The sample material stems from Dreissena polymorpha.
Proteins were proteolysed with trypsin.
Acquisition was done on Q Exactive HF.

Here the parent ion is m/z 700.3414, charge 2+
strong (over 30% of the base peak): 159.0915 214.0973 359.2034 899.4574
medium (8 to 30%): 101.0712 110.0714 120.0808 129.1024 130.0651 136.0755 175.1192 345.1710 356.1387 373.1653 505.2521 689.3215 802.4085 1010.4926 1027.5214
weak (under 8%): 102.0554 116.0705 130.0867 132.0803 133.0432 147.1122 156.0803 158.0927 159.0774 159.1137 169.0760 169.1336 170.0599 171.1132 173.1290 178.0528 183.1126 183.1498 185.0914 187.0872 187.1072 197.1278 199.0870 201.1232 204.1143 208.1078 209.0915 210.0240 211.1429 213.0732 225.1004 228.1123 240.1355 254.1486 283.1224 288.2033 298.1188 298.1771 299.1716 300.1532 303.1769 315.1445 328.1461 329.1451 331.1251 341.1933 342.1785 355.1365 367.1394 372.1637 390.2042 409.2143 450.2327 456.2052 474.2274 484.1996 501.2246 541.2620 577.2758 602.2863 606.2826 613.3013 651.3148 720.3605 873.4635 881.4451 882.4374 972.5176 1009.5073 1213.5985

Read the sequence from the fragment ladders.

With a charge of 2+, the precursor at m/z 700.3414 amounts to 1398.668 Da as a neutral molecule.

Series: y; read from: C-terminus; start: water plus a proton (19.018):
y1 175.1192: +156.1014 = R
y3 359.2034: +184.0842 = tentatively P + S, order unknown
y4 474.2274: +115.0240 = D
y5 602.2863: +128.0589 = Q
y6 689.3215: +87.0352 = S
y7 802.4085: +113.0870 = L/I
y8 899.4574: +97.0489 = P
y9 1027.5214: +128.0640 = Q
y10 1213.5985: +186.0771 = W
MH+ - last y ion: 186.08 = W

b series (read from the N-terminus; start 1.007, a proton):
b2 373.1653: +372.1580 = a gap consistent with W + W
b3 501.2246: +128.0593 = Q

Together the steps give WWQPLSQD[184.0842]R, with each open stretch written as its mass. Mass does not tell L from I, so L stands for either.

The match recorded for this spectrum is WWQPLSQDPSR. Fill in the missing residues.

PS accounts for the 184.0842 gap (calc. 184.085).
Whole peptide: calculated 1398.668 Da, measured 1398.668.

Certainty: 0.99
Annotated peaks: 899.4574 is y(8); 359.2034 is y(3); 159.0915 is W immonium; 373.1653 is b(2); 1027.5214 is y(9); 175.1192 is y(1); 689.3215 is y(6); 1010.4926 is y(9)-17; 101.0712 is Q immonium; 802.4085 is y(7); 505.2521 is y(9)-18^2; 183.1498 is internal-PL-28; 201.1232 is internal-LS; 541.2620 is internal-PLSQD; 315.1445 is internal-WQ; 501.2246 is b(3); 1009.5073 is y(9)-18; 474.2274 is y(4); 602.2863 is y(5); 342.1785 is y(3)-17; 173.1290 is internal-LS-28; 450.2327 is y(8)^2; 211.1429 is internal-PL; 1213.5985 is y(10); 484.1996 is b(3)-17; 341.1933 is y(3)-18; 331.1251 is internal-SQD; 158.0927 is y(1)-17; 881.4451 is y(8)-18; 183.1126 is internal-LS-18; 298.1771 is internal-PLS; 882.4374 is y(8)-17; 185.0914 is internal-PS